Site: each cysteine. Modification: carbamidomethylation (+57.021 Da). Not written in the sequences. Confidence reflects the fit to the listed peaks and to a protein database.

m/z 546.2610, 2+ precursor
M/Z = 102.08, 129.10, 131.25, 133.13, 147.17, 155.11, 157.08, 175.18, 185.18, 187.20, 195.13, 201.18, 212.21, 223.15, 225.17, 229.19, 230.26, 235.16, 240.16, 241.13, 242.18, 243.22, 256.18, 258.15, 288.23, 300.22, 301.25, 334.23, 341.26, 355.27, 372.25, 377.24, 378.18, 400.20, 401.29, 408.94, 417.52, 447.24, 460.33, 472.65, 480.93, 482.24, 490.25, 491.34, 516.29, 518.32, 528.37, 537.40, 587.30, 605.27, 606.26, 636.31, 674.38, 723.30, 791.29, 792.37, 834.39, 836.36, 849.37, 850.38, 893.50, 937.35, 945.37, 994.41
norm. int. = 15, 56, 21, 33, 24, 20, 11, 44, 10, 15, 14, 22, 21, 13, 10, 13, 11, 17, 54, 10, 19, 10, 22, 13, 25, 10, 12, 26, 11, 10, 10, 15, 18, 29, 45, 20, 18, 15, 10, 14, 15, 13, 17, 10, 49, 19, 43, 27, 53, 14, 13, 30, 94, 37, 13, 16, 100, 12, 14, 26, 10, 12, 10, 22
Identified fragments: 175.18 -> y1; 288.23 -> y2; 401.29 -> y3; 516.29 -> y4; 587.30 -> y5; 674.38 -> y6; 834.39 -> y7; 258.15 -> b2; 157.08 -> y1-H2O; 240.16 -> b2-H2O; 400.20 -> b3-H2O; 102.08 -> a1; 537.40 -> precursor-H2O++
ID: EQCSADLLR [secure]
Chemical formula: C43H74N14O17S
Error: -0.2 ppm
Explained intensity: 38%
Bond coverage: 7 of 8
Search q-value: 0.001
Residues the ladder does not order: E1-Q2

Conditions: The origin of the sample is Salmonella phage SPN3US. Recorded for this sample: material: cells; medium: M9CA medium with glucose. The protease used was trypsin. Data were collected on Orbitrap Fusion Lumos. Low-resolution MS/MS; allow 0.5 m/z on fragment masses.